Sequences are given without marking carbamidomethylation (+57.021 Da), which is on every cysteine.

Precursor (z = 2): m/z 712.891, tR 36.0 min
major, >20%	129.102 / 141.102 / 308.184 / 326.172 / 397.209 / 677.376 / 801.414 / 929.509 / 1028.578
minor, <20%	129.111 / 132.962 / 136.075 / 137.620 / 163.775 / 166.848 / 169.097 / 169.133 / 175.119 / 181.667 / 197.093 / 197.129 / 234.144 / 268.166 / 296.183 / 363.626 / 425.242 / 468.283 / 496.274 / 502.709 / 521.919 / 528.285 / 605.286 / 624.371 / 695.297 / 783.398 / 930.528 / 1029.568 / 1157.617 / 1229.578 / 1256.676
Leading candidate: APVEVKPVGGEQSK
Confidence in the match: almost certain, 99%
Lower-ranked matches: nothing close
Chemical formula: C62H105N17O21 | Explained intensity: 74% | Protein's organism: Mycobacterium tuberculosis | Observed mass: 1423.767 Da | Order not fixed by the main ion series: P7-V8, G9-Q12, S13-K14
Ions assigned:
234.14,y2
605.29,y6
801.41,y8
929.51,y9
1028.58,y10
1157.62,y11
1256.68,y12
677.38,y13 2+
169.10,b2
268.17,b3
397.21,b4
496.27,b5
624.37,b6
129.10,y1-H2O
783.40,y8-H2O
141.10,a2
468.28,a5
169.13,int(PV-CO)
197.13,int(PV)
326.17,int(PVE)
425.24,int(PVEV)

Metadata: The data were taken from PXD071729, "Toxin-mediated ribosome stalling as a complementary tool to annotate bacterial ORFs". The sample was sourced from Mycobacterium tuberculosis H37Rv. Digestion of the proteins employed trypsin. The mass spectrometer used for acquisition was Orbitrap Eclipse.